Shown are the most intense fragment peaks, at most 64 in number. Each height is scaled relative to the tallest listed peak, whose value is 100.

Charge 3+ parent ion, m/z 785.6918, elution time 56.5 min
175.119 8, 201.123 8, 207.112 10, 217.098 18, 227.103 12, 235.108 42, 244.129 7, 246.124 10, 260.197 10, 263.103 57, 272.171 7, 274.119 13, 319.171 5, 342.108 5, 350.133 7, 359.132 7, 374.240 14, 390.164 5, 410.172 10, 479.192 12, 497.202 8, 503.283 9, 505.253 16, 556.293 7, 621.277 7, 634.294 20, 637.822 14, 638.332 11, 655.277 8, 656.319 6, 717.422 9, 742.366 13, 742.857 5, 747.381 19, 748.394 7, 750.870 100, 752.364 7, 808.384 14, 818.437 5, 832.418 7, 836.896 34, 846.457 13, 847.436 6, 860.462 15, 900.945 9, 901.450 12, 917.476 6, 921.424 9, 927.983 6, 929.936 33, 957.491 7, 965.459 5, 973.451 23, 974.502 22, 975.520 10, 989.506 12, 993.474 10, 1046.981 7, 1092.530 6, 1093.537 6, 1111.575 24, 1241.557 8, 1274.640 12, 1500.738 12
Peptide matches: {"FDFSWGDPEYHQETLENLK": "high"}
Modifications: none
Formula: C108H147N25O35
Precursor error: +1.9 ppm
Intensity explained: 61%
Neutral mass: 2354.054 Da
Order not shown by the fragments: F1-D2, P8-E9, H11-Q12, E13-L15, L18-K19
Matched peaks: y12(2+) (750.870), b2 (263.103), a2 (235.108), y14(2+) (836.896), y15(2+) (929.936), y9 (1111.575), y16(2+) (973.451), y10(2+) (637.822), y3 (374.240), y13(2+) (808.384), int(SW) (274.119), y7 (846.457), y12 (1500.738), y10 (1274.640), int(PE) (227.103), b4-18 (479.192), int(SW-28) (246.124), b3 (410.172), y2 (260.197), y4 (503.283), y15-17(2+) (921.424), b4 (497.202), y8-17 (957.491), y17(2+) (1046.981), int(DFS) (350.133), int(WGD) (359.132), y9(2+) (556.293), int(PEY) (390.164)

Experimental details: Digested with trypsin. The measurements were made on Q Exactive HF.